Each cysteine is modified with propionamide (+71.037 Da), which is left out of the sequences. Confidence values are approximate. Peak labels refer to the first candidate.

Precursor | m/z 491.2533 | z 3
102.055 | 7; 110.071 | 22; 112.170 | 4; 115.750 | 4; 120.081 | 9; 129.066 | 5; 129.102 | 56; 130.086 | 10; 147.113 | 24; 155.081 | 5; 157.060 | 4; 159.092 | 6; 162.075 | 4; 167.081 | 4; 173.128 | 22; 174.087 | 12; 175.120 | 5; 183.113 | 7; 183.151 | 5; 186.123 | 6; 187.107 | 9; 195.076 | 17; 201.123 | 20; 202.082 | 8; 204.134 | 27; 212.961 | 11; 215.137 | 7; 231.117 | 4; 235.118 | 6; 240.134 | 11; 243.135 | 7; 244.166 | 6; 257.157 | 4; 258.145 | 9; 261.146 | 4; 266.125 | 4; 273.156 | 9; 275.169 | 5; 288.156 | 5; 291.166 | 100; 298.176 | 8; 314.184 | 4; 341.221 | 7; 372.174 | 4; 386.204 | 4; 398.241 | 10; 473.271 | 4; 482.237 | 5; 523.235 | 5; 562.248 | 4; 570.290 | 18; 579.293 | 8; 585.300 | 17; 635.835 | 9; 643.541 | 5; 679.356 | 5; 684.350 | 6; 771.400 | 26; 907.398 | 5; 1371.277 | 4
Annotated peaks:
Imm-E 102.055
Imm-F 120.081
y1-H2O+ 129.102
y1-NH3+ 130.086
y1+ 147.113
a2+ 174.087
b2+ 202.082
y2+ 244.166
y3+ 341.221
internal-LEE 372.174
y7++ 386.204
y4+ 398.241
y10-H2O++ 570.290
y10++ 579.293
y11++ 635.835
y12++ 679.356
y7+ 771.400
Candidate peptides: {"NSLEEKPFEGPPK": "secure, 99%"}
Calculated mass: 1470.7355 Da; Precursor mass error: +1.8 ppm; Matched intensity: 34%; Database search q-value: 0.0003; Precursor neutral mass: 1470.738 Da; Residues the ladder does not order: E4-K6, P7-E9

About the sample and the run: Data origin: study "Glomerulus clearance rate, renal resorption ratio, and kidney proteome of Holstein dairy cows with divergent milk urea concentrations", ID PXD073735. Organism of origin: Bos taurus. The proteins underwent trypsin digestion. Recorded on Q Exactive HF.